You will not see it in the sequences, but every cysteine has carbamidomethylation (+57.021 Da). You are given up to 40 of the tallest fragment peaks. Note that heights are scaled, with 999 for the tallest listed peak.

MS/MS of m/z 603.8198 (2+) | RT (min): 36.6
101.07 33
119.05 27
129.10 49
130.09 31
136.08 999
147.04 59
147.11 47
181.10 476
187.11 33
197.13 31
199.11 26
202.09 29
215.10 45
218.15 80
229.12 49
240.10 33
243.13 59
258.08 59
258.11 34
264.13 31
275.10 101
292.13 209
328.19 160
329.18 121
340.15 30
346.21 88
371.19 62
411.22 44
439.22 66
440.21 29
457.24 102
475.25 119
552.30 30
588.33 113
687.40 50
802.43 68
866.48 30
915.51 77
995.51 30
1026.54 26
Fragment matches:
y1: 147.11
y2: 218.15
y3: 346.21
y4: 475.25
y5: 588.33
y6: 687.40
y7: 802.43
y8: 915.51
b2: 292.13
y1-H2O: 129.10
y1-NH3: 130.09
y3-NH3: 329.18
y4-H2O: 457.24
y9-NH3: 1026.54
b2-NH3: 275.10
a2: 264.13
int. DV-CO: 187.11
int. DV: 215.10
int. LD: 229.12
int. EQ-H2O: 240.10
int. LE: 243.13
int. EQ: 258.11
int. LDV: 328.19
int. LEQ: 371.19
Q immonium: 101.07
Y immonium: 136.08
First choice: YQLDVLEQAK
Est. probability: 99%
Formula: C54H87N13O18
Share of listed intensity explained: 75%
Backbone bonds with an ion: 8 of 9
Precursor neutral mass: 1205.625 Da
Stretches of unproven order: Y1-Q2

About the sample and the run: Origin (species): Arabidopsis thaliana. Sample details: material: flowers; genotype: ILP1-GFP transgenic; treatment: pull-down with ILP1-GFP bait; extract: GFP-Trap immunoprecipitate. The protease here was trypsin. Instrument used: LTQ Orbitrap Elite. Fragmentation used: HCD.